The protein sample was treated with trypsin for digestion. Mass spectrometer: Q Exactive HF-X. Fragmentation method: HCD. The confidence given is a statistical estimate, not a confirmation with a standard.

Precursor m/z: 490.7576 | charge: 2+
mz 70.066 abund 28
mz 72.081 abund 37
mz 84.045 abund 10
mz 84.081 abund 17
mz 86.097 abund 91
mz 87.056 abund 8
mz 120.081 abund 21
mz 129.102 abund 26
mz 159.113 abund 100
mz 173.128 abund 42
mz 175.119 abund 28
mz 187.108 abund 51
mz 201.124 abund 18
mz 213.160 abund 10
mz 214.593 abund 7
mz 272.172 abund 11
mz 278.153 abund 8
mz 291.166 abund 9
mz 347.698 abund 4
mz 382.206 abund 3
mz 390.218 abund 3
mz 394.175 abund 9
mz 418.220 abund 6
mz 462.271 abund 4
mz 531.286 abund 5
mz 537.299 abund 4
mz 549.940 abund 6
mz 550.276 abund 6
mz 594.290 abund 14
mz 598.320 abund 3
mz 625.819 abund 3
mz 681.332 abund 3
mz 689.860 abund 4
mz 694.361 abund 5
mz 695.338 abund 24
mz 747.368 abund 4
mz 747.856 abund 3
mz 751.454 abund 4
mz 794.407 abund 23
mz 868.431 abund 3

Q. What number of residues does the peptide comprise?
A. Residues: 10.

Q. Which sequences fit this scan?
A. {"SVVTSLCSGK": "99%"}

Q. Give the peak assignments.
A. 159.113 (a2), 86.097 (imm L/I), 187.108 (b2), 173.128 (int(VT-CO)), 72.081 (imm V), 129.102 (y1-H2O), 695.338 (y7), 794.407 (y8), 201.124 (int(VT)), 84.081 (imm K-NH3), 594.290 (y6), 394.175 (y4), 291.166 (y3)

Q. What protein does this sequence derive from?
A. Protein regulator of cytokinesis 1 (Prc1, Q99K43), residues 522 to 531.

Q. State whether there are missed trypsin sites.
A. Zero.

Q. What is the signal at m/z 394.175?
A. The ion observed at m/z 394.175 is y4. It represents the last 4 residues (CSGK), charge 1+.